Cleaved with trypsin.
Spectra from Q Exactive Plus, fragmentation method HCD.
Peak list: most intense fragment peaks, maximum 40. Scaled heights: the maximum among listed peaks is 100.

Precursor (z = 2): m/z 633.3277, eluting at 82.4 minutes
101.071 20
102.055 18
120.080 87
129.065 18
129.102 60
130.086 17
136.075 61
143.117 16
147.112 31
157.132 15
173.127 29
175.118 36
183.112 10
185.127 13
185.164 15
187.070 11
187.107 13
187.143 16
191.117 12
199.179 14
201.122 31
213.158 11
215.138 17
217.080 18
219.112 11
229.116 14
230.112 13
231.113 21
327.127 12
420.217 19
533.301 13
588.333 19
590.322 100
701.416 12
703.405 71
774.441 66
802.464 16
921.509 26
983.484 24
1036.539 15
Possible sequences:
1. GATN[+0.9840]FAIGLSASR [secure, 99%]
Molecular formula: C54H88N16O19
Calculated monoisotopic mass: 1264.6412 Da
Backbone bonds with an ion: 9 of 12
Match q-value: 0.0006
Neutral mass: 1264.641 Da
Fragment annotation:
- a(2), 101.07
- imm F, 120.08
- b(2), 129.07
- int AI-CO, 157.13
- int LS-CO, 173.13
- y(1), 175.12
- int LS-H2O, 183.11
- int AI, 185.13
- int FA-CO, 191.12
- int LS, 201.12
- int TN[+0.9840], 217.08
- int FA, 219.11
- b(3), 230.11
- b(4)-H2O, 327.13
- y(4), 420.22
- y(5), 533.30
- y(6), 590.32
- y(7), 703.41
- y(8), 774.44
- y(9), 921.51
- y(10), 1036.54